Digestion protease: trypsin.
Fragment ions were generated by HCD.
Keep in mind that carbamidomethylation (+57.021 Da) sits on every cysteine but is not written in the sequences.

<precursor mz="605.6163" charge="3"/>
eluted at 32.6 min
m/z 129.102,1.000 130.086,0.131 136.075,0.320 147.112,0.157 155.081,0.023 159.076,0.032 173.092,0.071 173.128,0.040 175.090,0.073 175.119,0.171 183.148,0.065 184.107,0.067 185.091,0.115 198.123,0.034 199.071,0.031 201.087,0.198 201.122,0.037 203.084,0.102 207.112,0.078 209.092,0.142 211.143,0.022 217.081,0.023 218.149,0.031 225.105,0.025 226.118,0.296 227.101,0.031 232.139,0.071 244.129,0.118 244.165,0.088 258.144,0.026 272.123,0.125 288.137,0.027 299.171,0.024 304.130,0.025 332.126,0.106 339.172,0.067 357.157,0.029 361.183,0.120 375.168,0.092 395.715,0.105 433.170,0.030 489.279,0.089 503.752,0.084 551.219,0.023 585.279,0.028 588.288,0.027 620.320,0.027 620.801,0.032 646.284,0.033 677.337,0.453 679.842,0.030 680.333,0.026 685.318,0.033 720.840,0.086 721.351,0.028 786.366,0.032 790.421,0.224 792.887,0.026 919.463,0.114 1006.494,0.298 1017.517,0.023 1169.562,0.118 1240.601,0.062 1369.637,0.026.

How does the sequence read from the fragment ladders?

Since the precursor at m/z 605.6163 has charge 3+, its neutral mass is 1813.827 Da.

Starting from water plus a proton (19.018), the y series reads from the C-terminus:
y1 175.119: +156.101 = R
y? 361.183: +186.064 = possibly W, or A + D, or E + G (order not shown)
y? 489.279: +128.096 = K
y? 620.320: +131.041 = M
y? 677.337: +57.017 = G
y? 790.421: +113.084 = L/I
y? 919.463: +129.042 = E
y? 1006.494: +87.031 = S
y? 1169.562: +163.068 = Y
y? 1240.601: +71.039 = A
y? 1369.637: +129.036 = E
How far from the last y ion to MH+? 445.20 = residues not identified by this step

Series: b; read from: N-terminus; start: a proton (1.007):
b2 244.129: +243.122 = possibly D + K, or R + S (order not shown)
b3 375.168: +131.039 = M
b? 646.284: +271.116 = possibly D + R (order not shown)

From b 375.168, y 1369.637 and the neutral mass: 71.04 = A

So far the sequence reads [243.122]MAEAYSELGMK[186.064]R, with masses in place of the unread parts. Mass does not tell L from I, so L stands for either.

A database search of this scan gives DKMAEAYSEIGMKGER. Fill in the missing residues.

Gap 243.122 -> DK (243.122)
Gap 186.064 -> GE (186.064)
Calculated mass 1813.834 Da; observed 1813.827 Da.

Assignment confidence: 99%
Fragment ions: y1+ at 175.119, y3+ at 361.183, y4+ at 489.279, y5+ at 620.320, y6+ at 677.337, y6++ at 339.172, y7+ at 790.421, y7++ at 395.715, y8+ at 919.463, y9+ at 1006.494, y9++ at 503.752, y10+ at 1169.562, y10++ at 585.279, y11+ at 1240.601, y11++ at 620.801, y12+ at 1369.637, y12++ at 685.318, y13++ at 720.840, y14++ at 786.366, b2+ at 244.129, b3+ at 375.168, b6+ at 646.284, b2-H2O+ at 226.118, b2-NH3+ at 227.101, b3-H2O+ at 357.157, AE-CO internal at 173.092, MA-CO internal at 175.090, SE-H2O internal at 199.071, AE internal at 201.087, MA internal at 203.084, SE internal at 217.081, AEA internal at 272.123, MAE internal at 332.126, imm. Y at 136.075